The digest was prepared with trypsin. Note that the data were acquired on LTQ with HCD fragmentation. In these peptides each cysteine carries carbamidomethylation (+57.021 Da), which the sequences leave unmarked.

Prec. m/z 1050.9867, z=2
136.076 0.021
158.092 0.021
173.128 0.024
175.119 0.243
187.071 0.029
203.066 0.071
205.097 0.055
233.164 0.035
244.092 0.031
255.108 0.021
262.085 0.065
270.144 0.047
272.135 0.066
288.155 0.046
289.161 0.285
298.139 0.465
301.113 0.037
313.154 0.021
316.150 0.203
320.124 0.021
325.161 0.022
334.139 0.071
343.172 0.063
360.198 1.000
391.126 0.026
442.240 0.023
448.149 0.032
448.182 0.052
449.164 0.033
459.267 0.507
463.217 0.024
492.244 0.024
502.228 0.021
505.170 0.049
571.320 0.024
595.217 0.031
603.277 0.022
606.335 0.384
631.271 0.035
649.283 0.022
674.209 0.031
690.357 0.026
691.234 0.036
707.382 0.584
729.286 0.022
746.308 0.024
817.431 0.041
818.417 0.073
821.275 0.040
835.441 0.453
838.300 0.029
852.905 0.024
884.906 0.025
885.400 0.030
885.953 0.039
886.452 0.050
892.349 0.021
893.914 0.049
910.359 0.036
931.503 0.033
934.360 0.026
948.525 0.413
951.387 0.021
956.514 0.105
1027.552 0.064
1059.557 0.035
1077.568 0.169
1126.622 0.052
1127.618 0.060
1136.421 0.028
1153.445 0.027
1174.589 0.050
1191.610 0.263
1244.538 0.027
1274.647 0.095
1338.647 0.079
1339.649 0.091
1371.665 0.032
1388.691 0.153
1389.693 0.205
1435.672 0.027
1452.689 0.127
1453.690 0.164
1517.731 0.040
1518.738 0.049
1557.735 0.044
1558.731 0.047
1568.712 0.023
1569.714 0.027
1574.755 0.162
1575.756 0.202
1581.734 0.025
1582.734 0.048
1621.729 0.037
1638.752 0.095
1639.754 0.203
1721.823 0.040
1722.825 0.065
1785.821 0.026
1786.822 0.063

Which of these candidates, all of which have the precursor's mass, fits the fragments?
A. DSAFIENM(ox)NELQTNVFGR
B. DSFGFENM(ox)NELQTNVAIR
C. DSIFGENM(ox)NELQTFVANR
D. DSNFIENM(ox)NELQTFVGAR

C = DSIFGENM(ox)NELQTFVANR.

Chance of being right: 99%
Fragment matches:
175.119,y1
289.161,y2
360.198,y3
459.267,y4
606.335,y5
707.382,y6
835.441,y7
948.525,y8
1077.568,y9
1191.610,y10
1338.647,y11
1452.689,y12
1581.734,y13
1638.752,y14
1785.821,y15
203.066,b2
316.150,b3
463.217,b4
649.283,b6
910.359,b8
1153.445,b10
158.092,y1-NH3
272.135,y2-NH3
343.172,y3-NH3
442.240,y4-NH3
690.357,y6-NH3
817.431,y7-H2O
818.417,y7-NH3
931.503,y8-NH3
1059.557,y9-H2O
1174.589,y10-NH3
1274.647,y11-CH4SO
1388.691,y12-CH4SO
1435.672,y12-NH3
1517.731,y13-CH4SO
1574.755,y14-CH4SO
1621.729,y14-NH3
1721.823,y15-CH4SO
884.906,y15-NH3++
298.139,b3-H2O
502.228,b5-H2O
631.271,b6-H2O
892.349,b8-H2O
1136.421,b10-NH3
288.155,a3
187.071,GE internal
205.097,FG internal
244.092,EN internal
262.085,NM(ox) internal
301.113,GEN internal
334.139,FGE internal
391.126,ENM(ox) internal
448.149,GENM(ox) internal
448.182,FGEN internal
505.170,ENM(ox)N internal
1339.649,y11 iso1
1389.693,y12-CH4SO iso1
1453.690,y12 iso1
1518.738,y13-CH4SO iso1
1575.756,y14-CH4SO iso1
1582.734,y13 iso1
1722.825,y15-CH4SO iso1